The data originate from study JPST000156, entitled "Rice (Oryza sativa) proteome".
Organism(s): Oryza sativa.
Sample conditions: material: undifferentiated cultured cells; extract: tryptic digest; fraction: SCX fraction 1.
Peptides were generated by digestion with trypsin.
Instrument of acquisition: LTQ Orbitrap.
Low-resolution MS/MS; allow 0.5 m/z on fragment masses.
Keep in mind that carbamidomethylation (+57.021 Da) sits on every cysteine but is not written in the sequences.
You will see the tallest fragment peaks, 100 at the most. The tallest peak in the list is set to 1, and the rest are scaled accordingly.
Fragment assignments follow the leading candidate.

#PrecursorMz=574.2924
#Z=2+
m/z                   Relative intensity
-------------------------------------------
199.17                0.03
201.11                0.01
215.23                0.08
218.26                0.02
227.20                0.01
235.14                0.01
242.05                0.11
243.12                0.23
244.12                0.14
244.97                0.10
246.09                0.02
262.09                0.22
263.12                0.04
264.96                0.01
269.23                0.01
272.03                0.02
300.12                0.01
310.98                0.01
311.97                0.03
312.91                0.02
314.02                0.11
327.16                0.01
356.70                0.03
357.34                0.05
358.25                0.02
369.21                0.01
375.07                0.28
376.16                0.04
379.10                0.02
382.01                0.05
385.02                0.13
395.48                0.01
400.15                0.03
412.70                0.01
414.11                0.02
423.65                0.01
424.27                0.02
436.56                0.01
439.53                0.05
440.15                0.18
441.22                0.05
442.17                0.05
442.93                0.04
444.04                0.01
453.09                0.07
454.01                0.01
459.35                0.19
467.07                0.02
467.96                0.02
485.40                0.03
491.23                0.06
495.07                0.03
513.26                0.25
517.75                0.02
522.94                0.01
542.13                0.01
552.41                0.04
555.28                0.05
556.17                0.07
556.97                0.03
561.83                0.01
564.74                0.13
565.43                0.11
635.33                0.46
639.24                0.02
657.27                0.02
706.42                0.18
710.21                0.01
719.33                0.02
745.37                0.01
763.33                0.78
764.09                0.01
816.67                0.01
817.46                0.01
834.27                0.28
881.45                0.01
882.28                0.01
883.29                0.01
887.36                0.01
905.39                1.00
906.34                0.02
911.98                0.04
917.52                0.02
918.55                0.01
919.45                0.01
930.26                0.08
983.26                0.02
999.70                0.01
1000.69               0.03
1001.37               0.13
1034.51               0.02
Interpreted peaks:
m/z 215.23: a_2
m/z 218.26: y_2
m/z 243.12: b_2
m/z 314.02: b_3
m/z 385.02: b_4
m/z 414.11: a_5
m/z 424.27: b_5-18
m/z 442.17: b_5
m/z 491.23: y_4
m/z 495.07: b_6-18
m/z 513.26: b_6
m/z 517.75: y_11^2
m/z 565.43: p-18^2
m/z 635.33: y_6
m/z 657.27: b_8
m/z 706.42: y_7
m/z 763.33: y_8
m/z 834.27: y_9
m/z 905.39: y_10
m/z 906.34: y_10+i
m/z 930.26: b_10
m/z 1001.37: b_11
m/z 1034.51: y_11
Possible sequences:
  IEAAGAGSCLAK (99%)
Elemental formula: C47H82N14O17S
Theoretical neutral mass: 1146.5703 Da
Error: -0.1 ppm
Cleavages seen: 9 of 11
From protein: Os12g0555000 protein (Os12g0555000, A3CIB9)
Species: Oryza sativa
Precursor neutral mass: 1146.570 Da
Order taken from the database: G7-S8, C9-L10